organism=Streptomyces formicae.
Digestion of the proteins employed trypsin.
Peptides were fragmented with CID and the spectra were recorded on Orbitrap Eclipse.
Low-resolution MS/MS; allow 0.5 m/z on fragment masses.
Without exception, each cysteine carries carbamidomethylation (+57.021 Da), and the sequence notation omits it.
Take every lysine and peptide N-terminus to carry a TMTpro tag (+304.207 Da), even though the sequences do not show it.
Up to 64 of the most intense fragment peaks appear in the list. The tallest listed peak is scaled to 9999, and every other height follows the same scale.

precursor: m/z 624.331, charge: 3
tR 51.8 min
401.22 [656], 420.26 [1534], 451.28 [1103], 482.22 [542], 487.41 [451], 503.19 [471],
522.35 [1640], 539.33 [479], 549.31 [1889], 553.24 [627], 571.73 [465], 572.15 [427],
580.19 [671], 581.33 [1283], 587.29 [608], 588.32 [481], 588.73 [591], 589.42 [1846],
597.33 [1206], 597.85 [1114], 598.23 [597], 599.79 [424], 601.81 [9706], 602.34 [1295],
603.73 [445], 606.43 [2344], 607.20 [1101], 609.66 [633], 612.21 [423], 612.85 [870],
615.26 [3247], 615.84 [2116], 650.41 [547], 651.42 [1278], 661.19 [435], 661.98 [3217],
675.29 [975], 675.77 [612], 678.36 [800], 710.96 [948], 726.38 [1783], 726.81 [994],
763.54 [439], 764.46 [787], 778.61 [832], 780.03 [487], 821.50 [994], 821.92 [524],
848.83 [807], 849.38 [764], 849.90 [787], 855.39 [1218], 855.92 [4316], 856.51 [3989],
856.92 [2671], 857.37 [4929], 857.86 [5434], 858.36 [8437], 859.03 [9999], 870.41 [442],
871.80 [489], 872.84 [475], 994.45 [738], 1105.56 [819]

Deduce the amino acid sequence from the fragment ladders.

Precursor: m/z 624.331; charge: 3+; neutral mass: 1869.971 Da.

y series, read from the C-terminus, starting from water plus a proton (19.018):
y1 451.28: +432.26 = K(+304.21)
y2 522.35: +71.07 = A
y3 651.42: +129.07 = E
Remaining mass between the last y ion and MH+: 1219.56 = a gap that this step does not resolve

For the b series, read from the N-terminus and start from a proton (1.007):
b1 420.26: +419.25 = D with the terminal +304.21
b2 549.31: +129.05 = E
b3 678.36: +129.05 = E

Between the cleavages of b 678.36 and y 651.42, by the precursor mass: 542.21 = a gap that this step does not resolve

Partial sequence: DEE[gap 542.21]EAK.

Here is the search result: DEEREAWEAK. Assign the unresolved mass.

542.21: REAW, 542.260 by calculation
The peptide's calculated mass is 1869.972 Da.

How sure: almost certain
Fragment matches: 601.81 [b(7)-H2O++]; 661.98 [y(8)++]; 549.31 [b(2)]; 726.38 [y(9)++]; 522.35 [y(2)]; 420.26 [b(1)]; 651.42 [y(3)]; 597.33 [y(7)++]; 451.28 [y(1)]; 675.29 [b(8)++]; 710.96 [b(9)++]; 678.36 [b(3)]; 650.41 [a(3)]; 482.22 [b(5)++]